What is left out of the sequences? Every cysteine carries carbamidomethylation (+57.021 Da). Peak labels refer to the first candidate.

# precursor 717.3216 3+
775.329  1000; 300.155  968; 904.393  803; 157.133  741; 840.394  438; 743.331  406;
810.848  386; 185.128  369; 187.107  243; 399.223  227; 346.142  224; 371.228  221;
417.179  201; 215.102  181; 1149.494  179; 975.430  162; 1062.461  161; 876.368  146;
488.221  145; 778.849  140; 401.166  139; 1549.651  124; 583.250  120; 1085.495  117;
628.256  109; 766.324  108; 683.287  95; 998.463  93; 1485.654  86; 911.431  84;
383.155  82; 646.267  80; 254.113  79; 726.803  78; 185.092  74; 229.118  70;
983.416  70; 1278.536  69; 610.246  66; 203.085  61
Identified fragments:
157.13 a2
185.09 int PS
185.13 b2
187.11 int DV-CO
203.09 int MA
215.10 int DV
229.12 int ID
300.16 b3
346.14 int DVM
371.23 a4
399.22 b4
401.17 int PSSE
417.18 int DVMA
488.22 y9^2+
583.25 y5
683.29 y13^2+
726.80 y14^2+
743.33 y15-CH4SO^2+
766.32 y15-H2O^2+
775.33 y15^2+
778.85 y16-CH4SO^2+
810.85 y16^2+
840.39 y8-CH4SO
876.37 y17^2+
904.39 y8
911.43 y9-CH4SO
975.43 y9
983.42 y19^2+
998.46 y10-CH4SO
1062.46 y10
1085.50 y11-CH4SO
1149.49 y11
1278.54 y12
1485.65 y15-CH4SO
1549.65 y15
Matches:
1) AIDVMAPSSESSAPSHSM(ox)SSR, confident, 99%
PTMs: oxidation on M18; Elemental formula: C85H140N26O35S2; Theoretical neutral mass: 2148.9416 Da; Share of listed intensity explained: 95%; Cleavages seen: 13 of 20; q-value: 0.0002; From protein: Isoform 2 of Disks large-associated protein 4 (Dlgap4, B1AZP2-2); Position in protein: 688-708; Protein's organism: Mus musculus; Measured neutral mass: 2148.943 Da

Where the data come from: Source species: Mus musculus. The study identifies PSD95-associated proteins in excitatory versus inhibitory neurons of mouse brain. A Cre-dependent PSD95-GFP knock-in was expressed in CaMKII-positive excitatory or vGAT-positive inhibitory neurons, and PSD95 complexes were pulled down with a GFP nanobody for proteomic analysis. Experimental condition: genotype: PSD95-GFP knock-in, Cre in CaMKII excitatory neurons; neuron type: excitatory; extract: GFP nanobody pull-down of PSD95 complexes. The digestion used trypsin. Peptides were fragmented with HCD and the spectra were recorded on LTQ.